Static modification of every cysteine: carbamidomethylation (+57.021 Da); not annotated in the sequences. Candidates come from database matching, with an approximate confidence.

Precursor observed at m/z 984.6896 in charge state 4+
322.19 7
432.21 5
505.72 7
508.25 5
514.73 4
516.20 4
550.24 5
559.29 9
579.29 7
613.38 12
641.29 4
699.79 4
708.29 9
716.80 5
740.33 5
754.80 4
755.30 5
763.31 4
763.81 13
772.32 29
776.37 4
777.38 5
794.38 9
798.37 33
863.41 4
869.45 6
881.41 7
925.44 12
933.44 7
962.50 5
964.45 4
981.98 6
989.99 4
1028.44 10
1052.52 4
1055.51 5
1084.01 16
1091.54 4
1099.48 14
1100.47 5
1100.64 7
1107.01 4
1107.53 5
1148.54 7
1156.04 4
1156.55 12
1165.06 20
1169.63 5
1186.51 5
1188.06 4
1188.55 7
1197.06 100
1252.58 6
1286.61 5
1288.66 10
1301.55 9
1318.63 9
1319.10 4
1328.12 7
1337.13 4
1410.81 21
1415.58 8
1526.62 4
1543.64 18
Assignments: b3 at 322.19, b9-18^2 at 432.21, b10-18^2 at 505.72, b5 at 508.25, b10^2 at 514.73, b11^2 at 550.24, b6 at 579.29, y5 at 613.38, b14-17^2 at 699.79, b14^2 at 708.29, b15-18^2 at 763.31, b15-17^2 at 763.81, b15^2 at 772.32, b8-18 at 776.37, b8 at 794.38, y21^3 at 798.37, b9-18 at 863.41, b9 at 881.41, y16^2 at 925.44, y8 at 962.50, b10-64 at 964.45, y17^2 at 981.98, b10 at 1028.44, y18^2 at 1055.51, y19^2 at 1084.01, y9 at 1091.54, b11 at 1099.48, y20^2 at 1148.54, y21-64^2 at 1165.06, b12 at 1186.51, y21-18^2 at 1188.06, y21-17^2 at 1188.55, y21^2 at 1197.06, y22-17^2 at 1252.58, b13 at 1301.55, b14 at 1415.58, b15-17 at 1526.62, b15 at 1543.64
Ranked matches:
1. ALHGEATNSM[Oxidation]ASDNQPEGM[Oxidation]ISESLDNLESMMPNKVR, probability 0.60
2. ALHGEATNSM[Oxidation]ASDNQPEGMISESLDNLESM[Oxidation]MPNKVR, probability 0.20
3. ALHGEATNSM[Oxidation]ASDNQPEGMISESLDNLESMM[Oxidation]PNKVR, probability 0.15
These differ only in where the modification sits.
From protein: Double-stranded RNA-specific adenosine deaminase (ADAR, P55265)
Position in protein: 679-714
Observed mass: 3934.729 Da

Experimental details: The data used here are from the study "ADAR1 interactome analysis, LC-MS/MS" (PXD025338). Organism(s): Homo sapiens. Recorded for this sample: strain: HEK-293T; material: cells. The enzyme used for digestion was trypsin. Mass spectrometer Q Exactive, fragmentation HCD.